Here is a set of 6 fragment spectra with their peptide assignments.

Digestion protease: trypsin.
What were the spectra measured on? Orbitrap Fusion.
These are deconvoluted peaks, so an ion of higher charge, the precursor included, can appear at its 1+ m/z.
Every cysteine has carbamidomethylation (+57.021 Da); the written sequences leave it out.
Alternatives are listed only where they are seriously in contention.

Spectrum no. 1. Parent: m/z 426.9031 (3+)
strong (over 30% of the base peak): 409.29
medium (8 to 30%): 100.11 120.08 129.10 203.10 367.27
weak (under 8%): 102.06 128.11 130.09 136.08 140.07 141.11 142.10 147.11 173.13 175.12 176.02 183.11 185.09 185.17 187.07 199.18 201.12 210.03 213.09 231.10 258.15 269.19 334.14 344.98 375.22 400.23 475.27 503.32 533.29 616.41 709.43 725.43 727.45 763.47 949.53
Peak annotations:
  102.06 imm(E)
  120.08 imm(F)
  129.10 y1-H2O
  130.09 y1-NH3
  147.11 y1
  173.13 a2
  183.11 b2-H2O
  201.12 b2
  258.15 y2-H2O
  375.22 y3
  475.27 y8^2
  503.32 y4
  616.41 y5
  763.47 y6
  949.53 y8
Putative peptide: VTEGEFLKVEK, secure, 99%
Mass error: +0.6 ppm; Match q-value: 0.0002

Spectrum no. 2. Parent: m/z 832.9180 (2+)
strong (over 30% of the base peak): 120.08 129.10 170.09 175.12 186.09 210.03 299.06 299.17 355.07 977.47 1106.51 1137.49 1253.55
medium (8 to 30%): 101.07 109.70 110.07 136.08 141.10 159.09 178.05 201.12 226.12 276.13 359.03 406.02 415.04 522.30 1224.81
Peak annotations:
  101.07 imm(Q)
  120.08 imm(F)
  175.12 y1
  186.09 b2
  299.17 b3
  522.30 y4
  977.47 y8
  1106.51 y9
Putative peptide: GQLLFEPNEDFSLR, probable, 90%
Mass error: +0.5 ppm; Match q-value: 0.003

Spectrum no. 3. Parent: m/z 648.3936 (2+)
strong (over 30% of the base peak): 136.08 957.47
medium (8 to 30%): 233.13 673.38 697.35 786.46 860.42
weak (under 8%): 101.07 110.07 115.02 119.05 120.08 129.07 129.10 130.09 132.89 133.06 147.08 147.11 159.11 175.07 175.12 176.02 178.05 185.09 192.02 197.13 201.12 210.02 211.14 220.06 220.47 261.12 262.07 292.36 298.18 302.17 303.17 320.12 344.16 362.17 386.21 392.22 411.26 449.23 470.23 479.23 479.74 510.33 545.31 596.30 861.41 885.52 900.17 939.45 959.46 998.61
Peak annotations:
  129.10 y1-H2O
  130.09 y1-NH3
  147.11 y1
  185.09 b2
  298.18 b3
  411.26 b4
  510.33 b5
  545.31 y5
  673.38 y7
  786.46 y8
  885.52 y9
  998.61 y10
Putative peptide: SPILVIGAGANRK, probable, 90%
Mass error: +0.4 ppm; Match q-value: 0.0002

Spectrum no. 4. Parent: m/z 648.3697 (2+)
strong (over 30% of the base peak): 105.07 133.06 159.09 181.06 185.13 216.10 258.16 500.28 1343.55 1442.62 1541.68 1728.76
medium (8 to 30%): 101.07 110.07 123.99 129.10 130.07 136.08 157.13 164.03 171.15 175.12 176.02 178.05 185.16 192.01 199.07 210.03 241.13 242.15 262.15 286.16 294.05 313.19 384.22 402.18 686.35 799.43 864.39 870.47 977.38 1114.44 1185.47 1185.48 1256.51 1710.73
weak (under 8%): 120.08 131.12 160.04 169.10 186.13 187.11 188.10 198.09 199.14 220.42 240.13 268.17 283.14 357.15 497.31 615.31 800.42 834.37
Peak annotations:
  101.07 imm(Q)
  129.10 y1-H2O
  157.13 a2
  185.13 b2
  497.31 b5
  500.28 y5
  615.31 y6
  686.35 y7
  799.43 y8
  870.47 y9
Putative peptide: IALQAIADPANAK, probable, 90%
Mass error: +0.3 ppm; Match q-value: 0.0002

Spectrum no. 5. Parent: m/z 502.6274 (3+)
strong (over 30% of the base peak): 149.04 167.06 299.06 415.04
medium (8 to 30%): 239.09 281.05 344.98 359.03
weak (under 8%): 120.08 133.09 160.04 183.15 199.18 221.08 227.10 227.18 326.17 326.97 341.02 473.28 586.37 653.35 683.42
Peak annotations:
  199.18 a2
  227.18 b2
  473.28 y5
  586.37 y6
  653.35 b6
  683.42 y7
Putative peptide: LLAEPEVAPIGLGAR, probable, 90%
Mass error: -0.6 ppm; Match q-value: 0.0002

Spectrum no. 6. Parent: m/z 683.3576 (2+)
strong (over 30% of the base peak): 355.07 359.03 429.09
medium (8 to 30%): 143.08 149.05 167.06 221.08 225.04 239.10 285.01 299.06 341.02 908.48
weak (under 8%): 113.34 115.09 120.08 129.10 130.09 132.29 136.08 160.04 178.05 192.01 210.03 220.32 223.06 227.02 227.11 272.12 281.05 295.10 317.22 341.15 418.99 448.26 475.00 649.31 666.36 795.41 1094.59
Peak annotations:
  115.09 a2
  120.08 imm(F)
  129.10 y1-H2O
  130.09 y1-NH3
  143.08 b2
  272.12 b3
  317.22 y3
  341.15 b4-H2O
  448.26 y4
  666.36 y6
  795.41 y7
  908.48 y8
  1094.59 y10
Putative peptide: AAESVLEAFMGLK, probable, 90%
Mass error: -0.2 ppm; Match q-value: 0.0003